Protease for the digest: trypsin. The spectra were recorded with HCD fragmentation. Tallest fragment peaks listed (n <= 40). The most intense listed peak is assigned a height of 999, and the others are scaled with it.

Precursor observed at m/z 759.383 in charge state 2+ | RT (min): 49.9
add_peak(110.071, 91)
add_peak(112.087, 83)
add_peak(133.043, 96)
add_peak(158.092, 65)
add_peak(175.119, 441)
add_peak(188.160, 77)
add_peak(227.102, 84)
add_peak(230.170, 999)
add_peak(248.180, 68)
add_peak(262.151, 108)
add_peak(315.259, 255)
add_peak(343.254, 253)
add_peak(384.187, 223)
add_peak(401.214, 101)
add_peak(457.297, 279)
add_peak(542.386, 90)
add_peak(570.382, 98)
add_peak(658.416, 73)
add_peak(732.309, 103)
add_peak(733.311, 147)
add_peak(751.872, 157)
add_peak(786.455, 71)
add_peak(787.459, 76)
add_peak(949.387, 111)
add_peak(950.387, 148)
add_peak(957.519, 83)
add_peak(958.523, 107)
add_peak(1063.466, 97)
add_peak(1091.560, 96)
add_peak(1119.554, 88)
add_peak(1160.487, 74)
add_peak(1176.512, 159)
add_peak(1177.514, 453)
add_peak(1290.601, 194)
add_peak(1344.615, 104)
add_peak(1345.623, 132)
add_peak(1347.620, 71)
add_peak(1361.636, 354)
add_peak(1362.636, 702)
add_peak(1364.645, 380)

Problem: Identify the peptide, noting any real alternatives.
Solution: (tmt)-INISEGNC(cam)PER [almost certain]

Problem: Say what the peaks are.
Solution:
| m/z | ion |
|---|---|
| 175.12 | y1 +R |
| 401.21 | y3 +PE |
| 732.31 | y6 +GNC(cam) |
| 343.25 | b1 +(tmt)-I |
| 457.30 | b2 +N |
| 570.38 | b3 +I |
| 786.46 | b5 +SE |
| 957.52 | b7 +GN |
| 158.09 | y1-NH3 |
| 384.19 | y3-NH3 |
| 315.26 | a1 |
| 542.39 | a3 |
| 112.09 | imm. R-NH3 |
| 133.04 | imm. C(cam) |
| 230.17 | cleaved tag |